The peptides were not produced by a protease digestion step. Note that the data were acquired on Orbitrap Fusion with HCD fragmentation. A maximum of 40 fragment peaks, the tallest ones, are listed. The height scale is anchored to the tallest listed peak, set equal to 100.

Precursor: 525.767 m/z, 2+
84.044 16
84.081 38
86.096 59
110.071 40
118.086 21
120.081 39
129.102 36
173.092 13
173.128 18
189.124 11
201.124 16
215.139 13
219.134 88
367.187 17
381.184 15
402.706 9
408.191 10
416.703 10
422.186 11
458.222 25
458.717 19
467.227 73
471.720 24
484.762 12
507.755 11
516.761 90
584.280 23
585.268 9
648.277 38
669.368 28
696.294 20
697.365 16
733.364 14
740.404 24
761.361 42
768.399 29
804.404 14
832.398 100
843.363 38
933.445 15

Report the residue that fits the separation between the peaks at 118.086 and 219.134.
The separation is 101.048, consistent with threonine (T) at residue mass 101.048.

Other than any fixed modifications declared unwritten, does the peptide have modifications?
Yes, the peptide bears oxidation on M2.

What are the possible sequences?
TM[Oxidation]RENLATV
Confidence: 99%

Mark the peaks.
84.044: immonium E-H2O; 86.096: immonium L/I; 118.086: y1; 173.092: internal-AT; 201.124: y2-H2O; 219.134: y2; 381.184: b6++; 408.191: b7-NH3++; 416.703: b7++; 458.222: b8-H2O++; 458.717: b8-NH3++; 467.227: b8++; 516.761: p-H2O++; 584.280: b5-CH4SO; 648.277: b5; 697.365: b6-CH4SO; 733.364: a6; 761.361: b6; 768.399: b7-CH4SO; 804.404: a7; 832.398: b7; 933.445: b8

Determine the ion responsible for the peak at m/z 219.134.
The m/z 219.134 peak is y2, meaning the last 2 residues (TV), charge 1+.

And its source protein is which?
Dynactin subunit 2 (DCTN2, Q13561), residues 377 to 385.

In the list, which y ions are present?
y1 and y2.

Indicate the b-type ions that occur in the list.
b5, b6, b7 and b8.